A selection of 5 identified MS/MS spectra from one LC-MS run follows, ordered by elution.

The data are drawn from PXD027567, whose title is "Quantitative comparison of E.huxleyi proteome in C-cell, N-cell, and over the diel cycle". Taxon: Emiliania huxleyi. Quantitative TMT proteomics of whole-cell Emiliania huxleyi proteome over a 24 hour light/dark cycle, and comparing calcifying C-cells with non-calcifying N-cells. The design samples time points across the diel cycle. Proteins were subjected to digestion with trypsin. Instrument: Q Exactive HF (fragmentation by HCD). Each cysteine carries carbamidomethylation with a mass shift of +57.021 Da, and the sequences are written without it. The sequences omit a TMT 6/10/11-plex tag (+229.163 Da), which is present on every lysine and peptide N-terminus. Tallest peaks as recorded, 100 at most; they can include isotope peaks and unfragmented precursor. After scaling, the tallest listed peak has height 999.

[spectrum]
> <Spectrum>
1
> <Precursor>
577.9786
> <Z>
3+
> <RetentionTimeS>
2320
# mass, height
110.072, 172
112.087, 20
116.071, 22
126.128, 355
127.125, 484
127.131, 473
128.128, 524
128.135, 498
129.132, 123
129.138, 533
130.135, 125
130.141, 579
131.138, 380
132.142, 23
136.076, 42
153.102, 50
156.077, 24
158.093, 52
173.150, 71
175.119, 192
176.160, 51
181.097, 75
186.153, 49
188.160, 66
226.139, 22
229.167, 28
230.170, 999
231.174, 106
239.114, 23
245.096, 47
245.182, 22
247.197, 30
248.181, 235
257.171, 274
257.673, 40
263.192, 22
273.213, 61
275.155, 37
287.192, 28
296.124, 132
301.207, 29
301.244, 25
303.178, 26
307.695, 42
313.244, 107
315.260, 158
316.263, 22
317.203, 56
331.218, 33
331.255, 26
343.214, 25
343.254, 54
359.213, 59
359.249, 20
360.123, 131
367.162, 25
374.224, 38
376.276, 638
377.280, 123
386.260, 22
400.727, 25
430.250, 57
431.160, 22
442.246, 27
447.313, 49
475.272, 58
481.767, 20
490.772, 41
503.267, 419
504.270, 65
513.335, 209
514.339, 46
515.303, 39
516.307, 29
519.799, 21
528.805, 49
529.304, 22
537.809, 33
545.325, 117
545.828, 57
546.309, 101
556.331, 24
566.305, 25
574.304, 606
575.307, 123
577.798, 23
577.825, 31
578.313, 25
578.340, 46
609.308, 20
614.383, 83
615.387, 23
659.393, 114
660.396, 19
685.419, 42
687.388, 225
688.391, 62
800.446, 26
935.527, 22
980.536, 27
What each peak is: {"376.276": "y1 +K", "513.335": "y2 +H", "257.171": "y2^2", "614.383": "y3 +T", "307.695": "y3^2", "685.419": "y4 +A", "343.214": "y4^2", "800.446": "y5 +D", "400.727": "y5^2", "317.203": "b1 +S", "374.224": "b2 +G", "503.267": "b3 +E", "574.304": "b4 +A", "687.388": "b5 +I", "359.249": "y1-NH3", "980.536": "y7-CH4SO", "475.272": "a3", "546.309": "a4", "659.393": "a5", "239.114": "int(TH)", "245.096": "int(PM(+15.99))", "360.123": "int(PM(+15.99)D)", "431.160": "int(PM(+15.99)DA)", "110.072": "immonium H", "230.170": "tag ion", "126.128": "reporter ion", "127.125": "reporter ion", "127.131": "reporter ion", "128.128": "reporter ion", "128.135": "reporter ion", "129.132": "reporter ion", "129.138": "reporter ion", "130.135": "reporter ion", "130.141": "reporter ion", "131.138": "reporter ion", "132.142": "reporter ion+i", "231.174": "tag ion+i", "257.673": "y2^2+i", "377.280": "y1+i", "504.270": "b3+i", "514.339": "y2+i", "575.307": "b4+i", "615.387": "y3+i", "660.396": "a5+i", "688.391": "b5+i"}
Candidate sequences:
- SGEAIPM(+15.99)DATHK with an M+1 precursor (0.98)

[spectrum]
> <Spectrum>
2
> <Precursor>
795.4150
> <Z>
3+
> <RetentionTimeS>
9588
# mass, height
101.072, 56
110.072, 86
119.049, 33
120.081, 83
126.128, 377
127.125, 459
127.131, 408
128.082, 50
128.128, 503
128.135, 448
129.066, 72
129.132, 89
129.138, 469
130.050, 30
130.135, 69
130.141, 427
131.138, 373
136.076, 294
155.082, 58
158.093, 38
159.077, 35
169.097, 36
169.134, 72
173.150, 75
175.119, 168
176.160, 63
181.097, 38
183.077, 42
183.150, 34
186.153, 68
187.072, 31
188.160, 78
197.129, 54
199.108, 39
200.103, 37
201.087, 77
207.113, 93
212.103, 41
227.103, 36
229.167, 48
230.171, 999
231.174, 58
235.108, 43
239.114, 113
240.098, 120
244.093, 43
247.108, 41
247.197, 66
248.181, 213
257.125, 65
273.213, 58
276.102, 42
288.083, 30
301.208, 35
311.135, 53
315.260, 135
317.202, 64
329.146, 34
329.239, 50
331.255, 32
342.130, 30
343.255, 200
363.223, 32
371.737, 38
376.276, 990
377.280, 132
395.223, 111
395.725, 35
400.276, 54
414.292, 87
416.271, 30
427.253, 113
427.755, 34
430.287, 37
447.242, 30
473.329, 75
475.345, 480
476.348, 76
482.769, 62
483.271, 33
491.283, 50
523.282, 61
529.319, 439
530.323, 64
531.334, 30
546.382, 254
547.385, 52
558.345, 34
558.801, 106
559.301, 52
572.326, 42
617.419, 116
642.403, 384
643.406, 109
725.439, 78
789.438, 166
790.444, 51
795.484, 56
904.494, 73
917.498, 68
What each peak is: {"376.276": "y1 +K", "475.345": "y2 +V", "546.382": "y3 +A", "617.419": "y4 +A", "904.494": "y7 +GDD", "343.255": "b1 +I", "414.292": "b2 +A", "529.319": "b3 +D", "642.403": "b4 +L", "789.438": "b5 +M(+15.99)", "917.498": "b6 +Q", "725.439": "b5-CH4SO", "315.260": "a1", "129.066": "int(AG)", "159.077": "int(AD-CO)", "183.077": "int(AE-H2O)", "187.072": "int(AD)", "200.103": "int(QA)", "201.087": "int(AE)", "207.113": "int(YA-CO)", "235.108": "int(YA)", "244.093": "int(AGD)", "257.125": "int(QQ)", "276.102": "int(M(+15.99)Q)", "288.083": "int(GDD)", "311.135": "int(QAE-H2O)", "329.146": "int(QAE)", "101.072": "immonium Q", "136.076": "immonium Y", "230.171": "tag ion", "126.128": "reporter ion", "127.125": "reporter ion", "127.131": "reporter ion", "128.128": "reporter ion", "128.135": "reporter ion", "129.132": "reporter ion", "129.138": "reporter ion", "130.135": "reporter ion", "130.141": "reporter ion", "131.138": "reporter ion", "231.174": "tag ion+i", "377.280": "y1+i", "476.348": "y2+i", "530.323": "b3+i", "547.385": "y3+i", "643.406": "b4+i", "790.444": "b5+i"}
Candidate sequences:
- IADLM(+15.99)QQAEYAGDDAAVK with an M+1 precursor (0.99)

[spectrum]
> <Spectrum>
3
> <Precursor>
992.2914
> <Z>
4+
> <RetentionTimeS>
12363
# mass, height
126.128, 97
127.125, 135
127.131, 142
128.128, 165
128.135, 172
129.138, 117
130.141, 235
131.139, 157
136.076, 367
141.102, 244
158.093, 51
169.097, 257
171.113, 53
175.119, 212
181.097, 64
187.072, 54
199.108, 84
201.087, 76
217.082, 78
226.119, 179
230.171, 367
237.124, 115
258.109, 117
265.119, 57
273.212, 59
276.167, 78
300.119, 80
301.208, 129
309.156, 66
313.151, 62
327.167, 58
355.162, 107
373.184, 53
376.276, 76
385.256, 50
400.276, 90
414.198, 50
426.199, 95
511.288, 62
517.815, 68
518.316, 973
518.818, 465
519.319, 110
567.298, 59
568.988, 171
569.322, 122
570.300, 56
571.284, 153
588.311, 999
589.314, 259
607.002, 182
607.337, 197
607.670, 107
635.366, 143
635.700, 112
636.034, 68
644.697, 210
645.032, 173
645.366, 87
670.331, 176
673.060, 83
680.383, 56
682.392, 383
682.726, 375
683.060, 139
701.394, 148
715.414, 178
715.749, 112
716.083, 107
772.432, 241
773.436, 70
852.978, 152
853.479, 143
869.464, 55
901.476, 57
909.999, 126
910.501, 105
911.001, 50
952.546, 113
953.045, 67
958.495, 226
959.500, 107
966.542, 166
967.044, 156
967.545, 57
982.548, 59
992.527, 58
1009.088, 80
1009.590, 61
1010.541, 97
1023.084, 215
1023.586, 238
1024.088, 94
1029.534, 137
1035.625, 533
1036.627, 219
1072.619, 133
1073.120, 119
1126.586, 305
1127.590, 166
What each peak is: {"175.119": "y1 +R", "276.167": "y2 +T", "588.311": "y5 +PTN", "701.394": "y6 +L", "772.432": "y7 +A", "901.476": "y8 +E", "958.495": "y9 +G", "1029.534": "y10 +A", "1126.586": "y11 +P", "301.208": "b1 +A", "400.276": "b2 +V", "1035.625": "b5 +YKD", "518.316": "b5^2", "852.978": "b11^2", "568.988": "b11^3", "909.999": "b12^2 +N", "607.002": "b12^3", "966.542": "b13^2 +I", "644.697": "b13^3", "1023.084": "b14^2 +L", "682.392": "b14^3", "1072.619": "b15^2 +V", "715.414": "b15^3", "158.093": "y1-NH3", "373.184": "y3-NH3", "570.300": "y5-H2O", "571.284": "y5-NH3", "273.212": "a1", "141.102": "int(PA-CO)", "169.097": "int(PA)", "171.113": "int(TP-CO)", "181.097": "int(TP-H2O)", "187.072": "int(GE)", "199.108": "int(TP)", "201.087": "int(EA)", "217.082": "int(TD)", "226.119": "int(PAG)", "237.124": "int(TY-CO)", "258.109": "int(AGE)", "265.119": "int(TY)", "313.151": "int(PTN)", "327.167": "int(TPAG)", "355.162": "int(PAGE)", "414.198": "int(PTNT)", "426.199": "int(PAGEA)", "670.331": "int(PFRPGD)", "136.076": "immonium Y", "230.171": "tag ion", "126.128": "reporter ion", "127.125": "reporter ion", "127.131": "reporter ion", "128.128": "reporter ion", "128.135": "reporter ion", "129.138": "reporter ion", "130.141": "reporter ion", "131.139": "reporter ion", "518.818": "b5^2+i", "519.319": "b5^2+2i", "569.322": "b11^3+i", "589.314": "y5+i", "607.337": "b12^3+i", "607.670": "b12^3+2i", "645.032": "b13^3+i", "645.366": "b13^3+2i", "682.726": "b14^3+i", "683.060": "b14^3+2i", "715.749": "b15^3+i", "716.083": "b15^3+2i", "773.436": "y7+i", "853.479": "b11^2+i", "910.501": "b12^2+i", "911.001": "b12^2+2i", "959.500": "y9+i", "967.044": "b13^2+i", "967.545": "b13^2+2i", "1023.586": "b14^2+i", "1024.088": "b14^2+2i", "1036.627": "b5+i", "1073.120": "b15^2+i", "1127.590": "y11+i"}
Candidate sequences:
- AVYKDPFRPGDNILVLTDTYTPAGEALPTNTR with an M+2 precursor (0.99)

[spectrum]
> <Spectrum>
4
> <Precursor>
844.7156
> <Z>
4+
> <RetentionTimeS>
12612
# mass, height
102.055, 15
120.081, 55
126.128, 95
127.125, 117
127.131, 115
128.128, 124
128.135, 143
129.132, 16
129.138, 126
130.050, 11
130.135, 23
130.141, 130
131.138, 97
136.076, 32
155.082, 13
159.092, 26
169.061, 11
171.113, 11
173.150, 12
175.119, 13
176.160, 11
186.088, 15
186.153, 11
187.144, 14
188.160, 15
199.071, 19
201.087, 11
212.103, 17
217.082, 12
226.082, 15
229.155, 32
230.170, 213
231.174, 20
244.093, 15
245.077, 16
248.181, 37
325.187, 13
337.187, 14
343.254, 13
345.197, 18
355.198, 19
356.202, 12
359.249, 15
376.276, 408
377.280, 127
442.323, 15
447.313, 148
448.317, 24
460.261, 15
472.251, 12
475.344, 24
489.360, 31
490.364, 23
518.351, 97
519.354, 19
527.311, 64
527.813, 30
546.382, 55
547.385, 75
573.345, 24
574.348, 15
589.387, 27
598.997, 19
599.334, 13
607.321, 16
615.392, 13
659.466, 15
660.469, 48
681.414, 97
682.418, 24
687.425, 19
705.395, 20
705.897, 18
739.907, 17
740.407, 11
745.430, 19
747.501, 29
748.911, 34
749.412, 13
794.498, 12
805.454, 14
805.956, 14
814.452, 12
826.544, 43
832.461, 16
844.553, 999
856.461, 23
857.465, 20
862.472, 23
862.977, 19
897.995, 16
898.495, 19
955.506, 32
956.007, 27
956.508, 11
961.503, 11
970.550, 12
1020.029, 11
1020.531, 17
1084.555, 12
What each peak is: {"376.276": "y1 +K", "447.313": "y2 +A", "518.351": "y3 +A", "681.414": "y4 +Y", "794.498": "y5 +L", "345.197": "b1 +D", "527.311": "b5^2", "705.395": "b9^2", "748.911": "b10^2 +S", "805.454": "b11^2 +I", "862.472": "b12^2 +N", "897.995": "b13^2 +A", "955.506": "b14^2 +D", "1020.029": "b15^2 +E", "359.249": "y1-NH3", "739.907": "b10-H2O^2", "171.113": "int(LG)", "186.088": "int(NA)", "201.087": "int(EA)", "217.082": "int(DE-CO)", "245.077": "int(DE)", "102.055": "immonium E", "120.081": "immonium F", "136.076": "immonium Y", "230.170": "tag ion", "126.128": "reporter ion", "127.125": "reporter ion", "127.131": "reporter ion", "128.128": "reporter ion", "128.135": "reporter ion", "129.132": "reporter ion", "129.138": "reporter ion", "130.135": "reporter ion", "130.141": "reporter ion", "131.138": "reporter ion", "231.174": "tag ion+i", "377.280": "y1+i", "448.317": "y2+i", "519.354": "y3+i", "527.813": "b5^2+i", "682.418": "y4+i", "705.897": "b9^2+i", "740.407": "b10-H2O^2+i", "749.412": "b10^2+i", "805.956": "b11^2+i", "862.977": "b12^2+i", "898.495": "b13^2+i", "956.007": "b14^2+i", "956.508": "b14^2+2i", "1020.531": "b15^2+i"}
Candidate sequences:
- DFFGKPTSASINADEAGALGATLYAAK with an M+2 precursor (0.99)

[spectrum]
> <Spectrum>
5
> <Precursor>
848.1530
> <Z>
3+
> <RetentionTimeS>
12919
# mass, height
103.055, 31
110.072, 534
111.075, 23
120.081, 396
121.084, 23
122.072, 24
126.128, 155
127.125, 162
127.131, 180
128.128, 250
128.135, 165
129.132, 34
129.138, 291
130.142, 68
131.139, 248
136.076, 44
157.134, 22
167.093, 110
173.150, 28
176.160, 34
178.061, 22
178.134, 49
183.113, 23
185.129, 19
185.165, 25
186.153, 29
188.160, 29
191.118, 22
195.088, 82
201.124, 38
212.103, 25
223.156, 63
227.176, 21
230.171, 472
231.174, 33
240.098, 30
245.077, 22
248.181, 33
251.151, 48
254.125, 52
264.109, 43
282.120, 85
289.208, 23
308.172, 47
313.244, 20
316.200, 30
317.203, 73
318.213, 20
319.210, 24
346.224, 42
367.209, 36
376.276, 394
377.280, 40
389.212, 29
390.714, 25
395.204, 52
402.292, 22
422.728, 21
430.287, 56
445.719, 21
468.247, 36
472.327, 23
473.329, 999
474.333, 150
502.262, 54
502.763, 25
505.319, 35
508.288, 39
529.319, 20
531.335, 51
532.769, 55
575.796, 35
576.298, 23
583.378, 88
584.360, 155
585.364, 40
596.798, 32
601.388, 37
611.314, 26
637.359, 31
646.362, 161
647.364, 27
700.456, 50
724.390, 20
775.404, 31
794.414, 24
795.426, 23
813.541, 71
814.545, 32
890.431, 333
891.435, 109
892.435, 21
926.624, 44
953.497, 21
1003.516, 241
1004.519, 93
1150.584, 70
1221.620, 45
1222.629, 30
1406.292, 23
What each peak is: {"376.276": "y1 +K", "473.329": "y2 +P", "601.388": "y3 +Q", "700.456": "y4 +V", "813.541": "y5 +L", "926.624": "y6 +I", "317.203": "b1 +S", "430.287": "b2 +L", "531.335": "b3 +T", "646.362": "b4 +D", "775.404": "b5 +E", "890.431": "b6 +D", "1003.516": "b7 +L", "1150.584": "b8 +F", "1221.620": "b9 +A", "583.378": "y3-H2O", "584.360": "y3-NH3", "289.208": "a1", "402.292": "a2", "157.134": "int(AI-CO)", "167.093": "int(GH-CO)", "183.113": "int(IS-H2O)", "185.129": "int(AI)", "195.088": "int(GH)", "201.124": "int(IS)", "223.156": "int(HI-CO)", "227.176": "int(IL)", "245.077": "int(DE)", "251.151": "int(HI)", "264.109": "int(SGH-H2O)", "282.120": "int(SGH)", "308.172": "int(GHI)", "395.204": "int(ISGH)", "110.072": "immonium H", "120.081": "immonium F", "230.171": "tag ion", "126.128": "reporter ion", "127.125": "reporter ion", "127.131": "reporter ion", "128.128": "reporter ion", "128.135": "reporter ion", "129.132": "reporter ion", "129.138": "reporter ion", "130.142": "reporter ion", "131.139": "reporter ion", "111.075": "immonium H+i", "121.084": "immonium F+i", "231.174": "tag ion+i", "377.280": "y1+i", "474.333": "y2+i", "585.364": "y3-NH3+i", "647.364": "b4+i", "814.545": "y5+i", "891.435": "b6+i", "892.435": "b6+2i", "1004.519": "b7+i", "1222.629": "b9+i"}
Candidate sequences:
- SLTDEDLFAISGHILVQPK with an M+1 precursor (0.99)